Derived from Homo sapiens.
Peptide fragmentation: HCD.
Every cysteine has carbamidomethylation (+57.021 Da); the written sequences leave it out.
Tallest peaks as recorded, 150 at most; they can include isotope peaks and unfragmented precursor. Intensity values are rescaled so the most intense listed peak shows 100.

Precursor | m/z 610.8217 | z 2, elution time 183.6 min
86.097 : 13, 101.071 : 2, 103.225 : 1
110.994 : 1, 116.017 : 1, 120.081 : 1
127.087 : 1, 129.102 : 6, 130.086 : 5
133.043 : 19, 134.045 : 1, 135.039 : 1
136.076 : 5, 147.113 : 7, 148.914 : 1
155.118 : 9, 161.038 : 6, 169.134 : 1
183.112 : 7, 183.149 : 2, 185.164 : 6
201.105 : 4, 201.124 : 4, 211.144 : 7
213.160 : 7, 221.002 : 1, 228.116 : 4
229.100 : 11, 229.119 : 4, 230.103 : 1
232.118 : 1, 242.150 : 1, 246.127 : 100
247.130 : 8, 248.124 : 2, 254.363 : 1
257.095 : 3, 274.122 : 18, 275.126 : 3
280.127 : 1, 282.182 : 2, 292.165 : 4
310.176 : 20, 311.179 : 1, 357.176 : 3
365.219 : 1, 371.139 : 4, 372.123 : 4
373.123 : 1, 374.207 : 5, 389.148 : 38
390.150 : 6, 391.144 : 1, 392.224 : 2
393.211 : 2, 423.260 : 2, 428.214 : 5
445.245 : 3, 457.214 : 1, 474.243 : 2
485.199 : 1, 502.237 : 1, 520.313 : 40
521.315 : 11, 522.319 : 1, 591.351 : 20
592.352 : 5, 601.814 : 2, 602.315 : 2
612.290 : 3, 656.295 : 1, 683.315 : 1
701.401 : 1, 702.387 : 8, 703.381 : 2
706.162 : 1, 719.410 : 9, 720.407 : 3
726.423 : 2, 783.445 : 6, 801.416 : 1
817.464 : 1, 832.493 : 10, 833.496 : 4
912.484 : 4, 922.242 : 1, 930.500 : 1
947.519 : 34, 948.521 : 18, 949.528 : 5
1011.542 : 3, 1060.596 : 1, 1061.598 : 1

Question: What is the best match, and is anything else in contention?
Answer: CLDLQAPLYK
Estimated confidence: 0.99

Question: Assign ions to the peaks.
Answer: 86.097 [Imm-L/I] | 101.071 [Imm-Q] | 129.102 [y1-H2O] | 130.086 [y1-NH3] | 133.043 [a1] | 134.045 [a1 M+1] | 136.076 [Imm-Y] | 147.113 [y1] | 183.149 [internal PL-CO] | 201.124 [internal LD-CO] | 211.144 [internal PL] | 229.119 [internal LD] | 242.150 [internal LQ] | 246.127 [a2] | 247.130 [a2 M+1] | 274.122 [b2] | 275.126 [b2 M+1] | 282.182 [internal APL] | 292.165 [y2-H2O] | 310.176 [y2] | 311.179 [y2 M+1] | 357.176 [internal DLQ] | 371.139 [b3-H2O] | 374.207 [internal PLY] | 389.148 [b3] | 390.150 [b3 M+1] | 423.260 [y3] | 428.214 [internal DLQA] | 445.245 [internal APLY] | 502.237 [b4] | 520.313 [y4] | 521.315 [y4 M+1] | 522.319 [y4 M+2] | 591.351 [y5] | 592.352 [y5 M+1] | 601.814 [precursor-H2O++] | 602.315 [precursor-H2O++ M+1] | 683.315 [b6-H2O] | 702.387 [y6-NH3] | 719.410 [y6] | 720.407 [y6 M+1] | 832.493 [y7] | 833.496 [y7 M+1] | 930.500 [y8-NH3] | 947.519 [y8] | 948.521 [y8 M+1] | 949.528 [y8 M+2] | 1060.596 [y9] | 1061.598 [y9 M+1]

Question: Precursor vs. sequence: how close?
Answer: The computed m/z is 610.8208; the error is therefore +1.4 ppm.

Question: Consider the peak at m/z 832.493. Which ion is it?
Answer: Identity of m/z 832.493: y7 - the last 7 residues (LQAPLYK), charge 1+.